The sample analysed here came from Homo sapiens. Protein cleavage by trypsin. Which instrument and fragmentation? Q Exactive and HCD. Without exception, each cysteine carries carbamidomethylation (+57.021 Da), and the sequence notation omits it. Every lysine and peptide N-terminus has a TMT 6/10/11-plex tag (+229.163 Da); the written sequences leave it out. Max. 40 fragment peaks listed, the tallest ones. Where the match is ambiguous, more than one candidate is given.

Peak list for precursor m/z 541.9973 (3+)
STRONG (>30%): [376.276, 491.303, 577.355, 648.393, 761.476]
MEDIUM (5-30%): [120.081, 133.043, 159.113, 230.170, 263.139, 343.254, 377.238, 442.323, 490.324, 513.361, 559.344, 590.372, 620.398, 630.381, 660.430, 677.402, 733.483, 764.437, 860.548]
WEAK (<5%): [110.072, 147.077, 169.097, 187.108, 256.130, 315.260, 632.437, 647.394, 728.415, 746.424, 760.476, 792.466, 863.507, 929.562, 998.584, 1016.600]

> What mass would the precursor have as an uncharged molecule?
Neutral mass = 3 × (m/z − 1.00728) = 1622.970 Da.

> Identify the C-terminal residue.
The residue is lysine (K).

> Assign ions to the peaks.
648.393 [b4]; 761.476 [b5]; 491.303 [y2]; 376.276 [y1]; 577.355 [b3]; 230.170 [whole tag]; 764.437 [y5]; 590.372 [y3]; 677.402 [y4]; 630.381 [b4-18]; 490.324 [b2]; 559.344 [b3-18]; 620.398 [a4]; 377.238 [b1]; 120.081 [Imm-F]; 159.113 [internal-VS-28]; 733.483 [a5]; 860.548 [b6]; 187.108 [internal-VS]; 746.424 [y5-18]; 929.562 [b7-18]; 863.507 [y6]; 169.097 [internal-VS-18]; 1016.600 [b8-18]

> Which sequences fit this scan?
FLSAIVSSVDK (99%)

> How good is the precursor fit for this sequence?
We calculate m/z 541.9956, so the error is +3.2 ppm.

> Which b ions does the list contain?
b1, b2, b3, b4, b5 and b6.

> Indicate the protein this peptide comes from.
Ras GTPase-activating-like protein IQGAP1 (IQGAP1, P46940), residues 1145 to 1155.

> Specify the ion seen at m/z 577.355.
The ion b3 gives the peak at m/z 577.355; it corresponds to the first 3 residues (FLS), charge 1+.